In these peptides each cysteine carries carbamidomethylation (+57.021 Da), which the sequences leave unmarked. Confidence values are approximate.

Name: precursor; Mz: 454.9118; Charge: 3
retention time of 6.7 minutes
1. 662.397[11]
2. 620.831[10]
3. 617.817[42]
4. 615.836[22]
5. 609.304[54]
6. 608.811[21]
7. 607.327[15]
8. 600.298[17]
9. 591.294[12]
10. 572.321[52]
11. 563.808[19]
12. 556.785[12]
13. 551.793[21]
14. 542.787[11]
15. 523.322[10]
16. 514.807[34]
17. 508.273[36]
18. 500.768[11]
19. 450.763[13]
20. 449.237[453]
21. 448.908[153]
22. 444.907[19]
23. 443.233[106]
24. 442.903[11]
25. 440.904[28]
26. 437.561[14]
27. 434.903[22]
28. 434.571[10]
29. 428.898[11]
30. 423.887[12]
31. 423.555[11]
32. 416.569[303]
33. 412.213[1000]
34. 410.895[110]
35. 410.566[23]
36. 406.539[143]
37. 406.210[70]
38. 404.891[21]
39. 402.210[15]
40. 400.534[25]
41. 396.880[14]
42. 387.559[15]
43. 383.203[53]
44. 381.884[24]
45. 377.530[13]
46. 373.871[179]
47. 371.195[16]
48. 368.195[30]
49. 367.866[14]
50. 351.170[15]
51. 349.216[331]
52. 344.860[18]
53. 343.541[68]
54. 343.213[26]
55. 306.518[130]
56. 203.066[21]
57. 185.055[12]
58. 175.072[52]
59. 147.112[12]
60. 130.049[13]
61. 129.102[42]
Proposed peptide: DSDARRGKRSSK (prob. 90%)
Modified residues: none; Elemental formula: C52H95N23O20; Calculated monoisotopic mass: 1361.7124 Da; Share of listed intensity explained: 39%; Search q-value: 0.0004; Precursor neutral mass: 1361.714 Da; Order not shown by the fragments: A4-R6, G7-S11
Ions assigned: y1-H2O = 129.102, y1 = 147.112, a2 = 175.072, b2-H2O = 185.055, b2 = 203.066, y9+++ = 349.216, b6++ = 351.170, y10+++ = 387.559, y11+++ = 416.569, precursor-H2O+++ = 448.908, precursor-NH3+++ = 449.237, y9-NH3++ = 514.807, y9++ = 523.322, b10-NH3++ = 556.785, y10-NH3++ = 572.321, b11-NH3++ = 600.298, b11++ = 608.811, y11-NH3++ = 615.836, y6 = 662.397

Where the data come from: Protease for the digest: Asp-N. These are HCD spectra acquired on Orbitrap Exploris 480.